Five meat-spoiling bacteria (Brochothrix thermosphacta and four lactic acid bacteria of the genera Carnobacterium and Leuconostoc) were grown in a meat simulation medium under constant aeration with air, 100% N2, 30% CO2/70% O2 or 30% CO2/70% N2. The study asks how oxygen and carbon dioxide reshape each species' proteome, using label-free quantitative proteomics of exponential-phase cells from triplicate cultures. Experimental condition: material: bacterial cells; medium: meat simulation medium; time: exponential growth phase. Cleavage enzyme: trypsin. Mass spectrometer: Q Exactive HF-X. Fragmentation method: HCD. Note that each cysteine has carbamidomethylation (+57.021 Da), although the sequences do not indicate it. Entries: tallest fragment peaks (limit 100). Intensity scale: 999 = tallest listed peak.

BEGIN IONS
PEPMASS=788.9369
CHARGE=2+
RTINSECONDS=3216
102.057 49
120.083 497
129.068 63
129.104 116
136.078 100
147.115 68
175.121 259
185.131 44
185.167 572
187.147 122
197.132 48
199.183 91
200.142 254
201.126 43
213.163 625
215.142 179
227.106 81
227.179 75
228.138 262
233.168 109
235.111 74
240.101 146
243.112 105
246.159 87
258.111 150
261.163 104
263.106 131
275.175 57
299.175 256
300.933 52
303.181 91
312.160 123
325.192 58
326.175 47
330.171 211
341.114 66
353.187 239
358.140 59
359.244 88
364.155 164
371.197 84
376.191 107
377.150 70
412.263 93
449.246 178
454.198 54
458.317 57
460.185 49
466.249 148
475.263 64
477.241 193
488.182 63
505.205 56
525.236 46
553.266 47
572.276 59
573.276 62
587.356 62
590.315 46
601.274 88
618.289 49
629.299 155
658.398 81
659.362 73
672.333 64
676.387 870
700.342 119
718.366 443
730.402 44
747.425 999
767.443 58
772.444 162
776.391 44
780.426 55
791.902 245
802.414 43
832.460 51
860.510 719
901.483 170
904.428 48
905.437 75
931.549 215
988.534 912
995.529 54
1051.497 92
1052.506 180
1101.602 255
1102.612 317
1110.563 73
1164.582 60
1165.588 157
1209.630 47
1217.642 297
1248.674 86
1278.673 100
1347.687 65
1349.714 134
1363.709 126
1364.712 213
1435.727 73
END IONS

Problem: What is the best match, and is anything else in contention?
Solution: VLFDNGAIAPIYQR, probability 0.99

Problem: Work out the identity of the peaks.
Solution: 747.43 is y6; 676.39 is y5; 860.51 is y7; 213.16 is b2; 185.17 is a2; 120.08 is immonium F; 1102.61 is y10; 1217.64 is y11; 175.12 is y1; 931.55 is y8; 1364.71 is y12; 901.48 is b9; 629.30 is b6-17; 466.25 is y3; 263.11 is internal FD; 700.34 is b7-17; 233.17 is internal LF-28; 376.19 is internal LFD; 243.11 is internal NGA; 261.16 is internal LF; 136.08 is immonium Y; 303.18 is y2; 235.11 is internal FD-28; 659.36 is y5-17; 377.15 is internal FDN; 1347.69 is y12-17; 475.26 is b4; 129.07 is internal GA; 358.14 is internal DNGA; 572.28 is b5-17; 780.43 is precursor-17^2+; 730.40 is y6-17; 185.13 is internal AI
Likely co-fragmented peptide: ITDFLSENAEVIAR (2+, m/z 789.42): 215.14 is b2; 246.16 is y2; 330.17 is b3; 359.24 is y3; 458.32 is y4; 477.24 is b4; 587.36 is y5; 658.40 is y6; 772.44 is y7; 1101.60 is y10; 1248.67 is y11; 1363.71 is y12